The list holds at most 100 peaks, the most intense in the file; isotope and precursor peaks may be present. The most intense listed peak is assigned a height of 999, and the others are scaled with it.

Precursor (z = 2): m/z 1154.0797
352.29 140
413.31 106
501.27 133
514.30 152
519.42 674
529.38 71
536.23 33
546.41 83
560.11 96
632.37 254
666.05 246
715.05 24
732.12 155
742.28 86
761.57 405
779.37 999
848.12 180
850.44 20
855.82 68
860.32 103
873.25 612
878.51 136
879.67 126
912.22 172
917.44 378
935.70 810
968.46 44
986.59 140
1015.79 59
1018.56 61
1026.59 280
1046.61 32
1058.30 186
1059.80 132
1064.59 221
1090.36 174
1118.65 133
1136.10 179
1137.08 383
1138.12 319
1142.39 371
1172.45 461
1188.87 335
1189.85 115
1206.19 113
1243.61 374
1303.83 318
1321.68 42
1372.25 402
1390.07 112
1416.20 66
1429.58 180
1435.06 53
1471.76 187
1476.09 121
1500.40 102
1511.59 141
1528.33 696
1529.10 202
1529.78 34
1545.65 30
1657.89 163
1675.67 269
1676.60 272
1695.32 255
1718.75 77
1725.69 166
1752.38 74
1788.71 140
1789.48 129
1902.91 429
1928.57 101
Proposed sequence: [+42.0106]-ISDGVVLFIDAAEGVM[+15.9949]LNTER
How sure: highly likely
Modified residues: acetylation on the N-terminus and oxidation on M16 | Calculated monoisotopic mass: 2306.1464 Da | Error: -0.7 ppm | Explained intensity: 48% | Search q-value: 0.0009 | Protein match: 116 kDa U5 small nuclear ribonucleoprotein component (EFTUD2, Q15029) | Position in protein: 221-241 | Species: Homo sapiens | Residues whose order the peaks leave open: I1-V5, L7-F8, D10-A11, T19-R21
Ions assigned:
* 501.27 = y4-H2O
* 514.30 = b5
* 519.42 = y4
* 632.37 = y5
* 779.37 = y6
* 848.12 = y15^2+
* 860.32 = y7-H2O
* 873.25 = b8
* 878.51 = y7
* 917.44 = y8-H2O
* 935.70 = y8
* 968.46 = b9-H2O
* 986.59 = b9
* 1046.61 = y9-H2O
* 1064.59 = y9
* 1172.45 = b11
* 1243.61 = b12
* 1321.68 = y12
* 1429.58 = b14
* 1657.89 = b16-H2O
* 1675.67 = b16
* 1676.60 = b16 isotope
* 1788.71 = b17
* 1902.91 = b18

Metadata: In terms of species, the sample is from Homo sapiens. Recorded for this sample: strain: MCF-7; material: cells; extract: immunoprecipitate, in-gel trypsin digest. Digest: trypsin. Low-resolution MS/MS; allow 0.5 m/z on fragment masses.